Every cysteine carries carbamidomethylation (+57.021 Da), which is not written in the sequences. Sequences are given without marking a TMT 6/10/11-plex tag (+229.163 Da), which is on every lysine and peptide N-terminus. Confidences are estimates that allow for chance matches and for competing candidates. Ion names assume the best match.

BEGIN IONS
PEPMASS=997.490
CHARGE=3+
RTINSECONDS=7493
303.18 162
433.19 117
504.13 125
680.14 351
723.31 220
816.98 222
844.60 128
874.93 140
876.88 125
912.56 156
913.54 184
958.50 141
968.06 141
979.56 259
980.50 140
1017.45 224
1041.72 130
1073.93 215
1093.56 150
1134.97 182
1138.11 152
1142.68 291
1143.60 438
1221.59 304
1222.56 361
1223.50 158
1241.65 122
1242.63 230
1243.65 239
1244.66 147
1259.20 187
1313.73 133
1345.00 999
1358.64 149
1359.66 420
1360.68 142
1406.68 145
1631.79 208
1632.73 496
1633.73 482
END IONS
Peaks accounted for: 303.18 y2, 844.60 y7, 1242.63 y11, 1631.79 y14, 1134.97 y20^2, 723.31 b4, 1093.56 b8, 1222.56 b9, 1359.66 b10, 680.14 b10^2, 874.93 b13^2, 968.06 b15^2, 1017.45 b16^2, 1073.93 b17^2, 1138.11 b18^2, 1345.00 b22^2, 1223.50 b9+i, 1360.68 b10+i
Rank 1: FACN(+0.98)GTVIEHPEYGEVIQLQGDQR, 90%
Modified residues: deamidation on N4
Molecular formula: C127[13C]4H201N34[15N]O43S
Monoisotopic mass: 2989.4443 Da
Explained intensity: 49%
Cleavages seen: 10 of 23

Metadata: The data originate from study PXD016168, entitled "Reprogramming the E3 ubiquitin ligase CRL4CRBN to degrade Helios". Material from Homo sapiens was analysed. Conditions of this sample: run type: fraction series; strain: Jurkat; material: cells; health: T-cell acute lymphoblastic leukemia cell line; time: 4 hours; tmt channels: vehicle (DMSO) x3, ALV1 1 µM, ALV2 1 µM; fraction: 2. Protease for the digest: trypsin. MS instrument: Orbitrap Fusion Lumos | fragmentation: CID. Fragment m/z values are accurate only to about 0.5.